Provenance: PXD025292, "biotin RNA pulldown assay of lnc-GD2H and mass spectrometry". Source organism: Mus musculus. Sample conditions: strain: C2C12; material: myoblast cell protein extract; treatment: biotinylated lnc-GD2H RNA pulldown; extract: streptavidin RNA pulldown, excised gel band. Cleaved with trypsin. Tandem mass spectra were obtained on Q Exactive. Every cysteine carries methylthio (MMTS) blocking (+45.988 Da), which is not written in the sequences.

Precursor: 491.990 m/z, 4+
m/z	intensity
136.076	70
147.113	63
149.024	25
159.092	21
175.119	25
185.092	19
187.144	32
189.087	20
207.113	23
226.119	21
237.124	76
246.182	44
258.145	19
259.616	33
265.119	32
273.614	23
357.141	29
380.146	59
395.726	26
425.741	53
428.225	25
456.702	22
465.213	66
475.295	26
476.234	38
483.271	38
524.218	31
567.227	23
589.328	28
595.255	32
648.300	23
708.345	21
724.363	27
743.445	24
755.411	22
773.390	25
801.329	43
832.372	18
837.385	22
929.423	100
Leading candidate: NKQGLETDNKELACEVK (very high)
Formula: C80H137N23O30S2 | Monoisotopic mass: 1963.9343 Da | Protein: Myosin-10 (Myh10, Q61879) | Residues: 1225-1241 | Protein's organism: Mus musculus | Residues whose order the peaks leave open: N1-G4, L5-E6, T7-K10, C14-E15
Fragment annotation:
y1	147.113
b2-NH3	226.119
y2	246.182
b4	428.225
y4	524.218
y5	595.255
y11 2+	648.300
y6	708.345
y7	837.385